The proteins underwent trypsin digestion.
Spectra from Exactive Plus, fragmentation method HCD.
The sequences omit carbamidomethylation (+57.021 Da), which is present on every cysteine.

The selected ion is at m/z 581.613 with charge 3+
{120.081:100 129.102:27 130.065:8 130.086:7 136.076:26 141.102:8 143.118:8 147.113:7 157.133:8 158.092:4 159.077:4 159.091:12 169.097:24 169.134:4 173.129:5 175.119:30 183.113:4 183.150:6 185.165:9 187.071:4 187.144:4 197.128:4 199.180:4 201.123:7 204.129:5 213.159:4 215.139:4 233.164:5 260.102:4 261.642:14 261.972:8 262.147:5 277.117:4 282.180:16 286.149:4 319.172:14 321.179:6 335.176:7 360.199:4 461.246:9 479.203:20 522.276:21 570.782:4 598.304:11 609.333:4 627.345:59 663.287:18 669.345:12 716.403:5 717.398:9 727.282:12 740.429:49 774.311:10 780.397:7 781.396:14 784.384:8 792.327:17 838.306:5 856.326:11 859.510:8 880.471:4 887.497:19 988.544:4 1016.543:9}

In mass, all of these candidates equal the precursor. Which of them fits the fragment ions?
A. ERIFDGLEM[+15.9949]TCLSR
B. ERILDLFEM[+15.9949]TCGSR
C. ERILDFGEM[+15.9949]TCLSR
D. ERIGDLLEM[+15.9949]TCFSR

Option B. Match counts for b and y ions: 3 for A, 11 for B, 4 for C and 3 for D.

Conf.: 99%
Fragment matches: 120.081 is immonium F, 627.345 is b5, 740.429 is b6, 175.119 is y1, 479.203 is y4, 887.497 is b7, 663.287 is y6-CH4SO, 792.327 is y7-CH4SO, 319.172 is y3, 727.282 is y6, 856.326 is y7, 1016.543 is b8, 262.147 is y2, 609.333 is b5-H2O, 277.117 is int FE, 158.092 is y1-NH3, 988.544 is a8, 286.149 is b2